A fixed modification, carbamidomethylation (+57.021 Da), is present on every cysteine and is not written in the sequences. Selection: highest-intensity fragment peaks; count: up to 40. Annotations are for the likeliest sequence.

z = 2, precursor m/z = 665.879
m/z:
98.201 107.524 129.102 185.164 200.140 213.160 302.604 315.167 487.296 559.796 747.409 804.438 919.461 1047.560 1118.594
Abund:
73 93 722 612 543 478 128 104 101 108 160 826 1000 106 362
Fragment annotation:
  919.461 y8
  804.438 y7
  185.164 a2
  200.140 internal AK
  213.160 b2
  1118.594 y10
  747.409 y6
  559.796 y10++
  1047.560 y9
  315.167 internal AKD
  487.296 y4
Call: LVAKDGPYAQLR
Estimated confidence: almost certain, 99%
Calculated monoisotopic mass: 1329.7405 Da | Explained intensity: 81% | Backbone bonds with an ion: 6 of 11 | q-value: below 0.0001 | Observed mass: 1329.743 Da | Residues whose order the peaks leave open: L1-V2, P7-Y8, A9-R12

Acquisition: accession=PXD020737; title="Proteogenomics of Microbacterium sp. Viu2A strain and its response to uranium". The sample is from Microbacterium sp. Recorded for this sample: strain: Viu2A. Digestion of the proteins employed trypsin. Run on Q Exactive HF.